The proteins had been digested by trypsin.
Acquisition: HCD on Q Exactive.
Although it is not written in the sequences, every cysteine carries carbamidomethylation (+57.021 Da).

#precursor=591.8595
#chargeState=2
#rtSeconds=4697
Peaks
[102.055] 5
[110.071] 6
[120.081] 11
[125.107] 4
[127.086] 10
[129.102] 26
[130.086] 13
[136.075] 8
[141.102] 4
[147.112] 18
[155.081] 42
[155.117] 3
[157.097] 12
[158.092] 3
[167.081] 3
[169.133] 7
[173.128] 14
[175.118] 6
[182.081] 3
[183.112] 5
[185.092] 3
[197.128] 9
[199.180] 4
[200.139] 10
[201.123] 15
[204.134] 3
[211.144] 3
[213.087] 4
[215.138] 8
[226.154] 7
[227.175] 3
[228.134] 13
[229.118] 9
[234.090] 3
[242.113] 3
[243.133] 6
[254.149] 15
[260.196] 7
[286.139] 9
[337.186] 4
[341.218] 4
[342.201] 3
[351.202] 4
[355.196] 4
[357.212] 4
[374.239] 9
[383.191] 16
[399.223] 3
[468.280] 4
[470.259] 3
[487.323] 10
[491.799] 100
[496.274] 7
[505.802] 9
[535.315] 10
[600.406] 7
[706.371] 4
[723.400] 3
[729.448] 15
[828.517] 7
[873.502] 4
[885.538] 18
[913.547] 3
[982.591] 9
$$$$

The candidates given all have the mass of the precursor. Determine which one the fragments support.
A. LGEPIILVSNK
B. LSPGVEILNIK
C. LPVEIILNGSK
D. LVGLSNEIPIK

B, LSPGVEILNIK. Matched b and y ion counts: 2 for A, 13 for B, 4 for C and 5 for D.

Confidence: 99%
Annotation: 102.055 (imm E) | 127.086 (internal PG-CO) | 129.102 (y1-H2O) | 130.086 (y1-NH3) | 147.112 (y1) | 155.081 (internal PG) | 157.097 (internal GV) | 167.081 (internal SP-H2O) | 173.128 (a2) | 183.112 (b2-H2O) | 185.092 (internal SP) | 199.180 (internal IL-CO) | 200.139 (internal LN-CO) | 201.123 (b2) | 215.138 (internal EI-CO) | 227.175 (internal IL) | 228.134 (internal LN) | 229.118 (internal VE) | 242.113 (internal SPG) | 243.133 (internal EI) | 254.149 (internal PGV) | 260.196 (y2) | 286.139 (internal GVE) | 337.186 (b4-H2O) | 341.218 (internal ILN) | 342.201 (internal VEI) | 355.196 (b4) | 357.212 (y3-NH3) | 374.239 (y3) | 383.191 (internal PGVE) | 399.223 (internal GVEI) | 470.259 (internal EILN) | 487.323 (y4) | 491.799 (y9++) | 496.274 (internal PGVEI) | 535.315 (y10++) | 600.406 (y5) | 729.448 (y6) | 828.517 (y7) | 885.538 (y8) | 982.591 (y9)